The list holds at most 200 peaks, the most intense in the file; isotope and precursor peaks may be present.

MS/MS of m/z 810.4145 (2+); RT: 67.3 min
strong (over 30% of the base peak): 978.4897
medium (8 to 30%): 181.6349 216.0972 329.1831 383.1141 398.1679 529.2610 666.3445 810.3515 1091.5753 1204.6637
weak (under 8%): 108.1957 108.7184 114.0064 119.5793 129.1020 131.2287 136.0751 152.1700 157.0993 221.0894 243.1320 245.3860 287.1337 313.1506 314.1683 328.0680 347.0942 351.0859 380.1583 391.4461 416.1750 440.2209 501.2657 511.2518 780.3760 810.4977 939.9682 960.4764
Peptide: EASQLLPTNPYSATK
Probability: 90%
Theoretical neutral mass: 1618.8203 Da
Precursor mass error: -3.6 ppm
Bonds covered: 5 of 14
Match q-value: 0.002
Measured neutral mass: 1618.814 Da
Peptide ends: one end was not made by the enzyme
Residues whose order the peaks leave open: E1-Q4, P7-T8, P10-K15
Peak labels: 129.10 = y1-H2O, 136.08 = Y immonium, 216.10 = internal-SQ, 287.13 = internal-ASQ, 313.15 = internal-PTN, 329.18 = internal-SQL, 398.17 = b4-H2O, 416.18 = b4, 501.27 = a5, 511.25 = b5-H2O, 529.26 = b5, 666.34 = y6, 780.38 = y7, 960.48 = y9-H2O, 978.49 = y9, 1091.58 = y10, 1204.66 = y11

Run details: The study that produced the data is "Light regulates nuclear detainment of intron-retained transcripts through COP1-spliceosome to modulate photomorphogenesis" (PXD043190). Biological source: Arabidopsis thaliana. Sample details: genotype: DCS2 overexpression (YFP tag); treatment: immunoprecipitation bait DCS2 (YFP tag). Proteins were subjected to digestion with trypsin. Note that the data were acquired on Orbitrap Fusion with HCD fragmentation.